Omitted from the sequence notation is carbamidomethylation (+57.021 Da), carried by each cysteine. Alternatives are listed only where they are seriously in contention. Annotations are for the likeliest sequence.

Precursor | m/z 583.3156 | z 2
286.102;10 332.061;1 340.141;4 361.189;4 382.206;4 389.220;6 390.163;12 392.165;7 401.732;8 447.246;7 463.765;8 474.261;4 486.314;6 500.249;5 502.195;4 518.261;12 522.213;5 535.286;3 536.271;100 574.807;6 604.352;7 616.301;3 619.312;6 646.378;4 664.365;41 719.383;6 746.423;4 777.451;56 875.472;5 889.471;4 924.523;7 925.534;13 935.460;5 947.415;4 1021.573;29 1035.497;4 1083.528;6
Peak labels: y4 (536.271) | y5 +K (664.365) | y6 +I (777.451) | y7 +F (924.523) | y8 +P (1021.573) | y4-H2O (518.261) | precursor-NH3(2+) (574.807) | KPY internal (389.220) | PYE internal (390.163) | PFIKPY internal (746.423)
Candidate sequences:
* GSPFIKPYEK: secure, 99%
Molecular formula: C56H84N12O15
Cleavages seen: 5 of 9
Order not shown by the fragments: G1-S2, P7-K10

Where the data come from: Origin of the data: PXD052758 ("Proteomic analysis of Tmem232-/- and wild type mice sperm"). The sample was prepared from Mus musculus. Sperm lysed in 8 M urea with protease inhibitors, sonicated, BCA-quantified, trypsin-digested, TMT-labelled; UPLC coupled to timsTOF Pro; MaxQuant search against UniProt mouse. Sample details: material: sperm from caudal epididymis; time: 8 weeks old; multiplexed genotypes: Tmem232 knockout and wild type. Enzyme: trypsin. Data were collected on timsTOF Pro. Processing: isotope clusters collapsed and converted to charge 1; other peaks left as measured.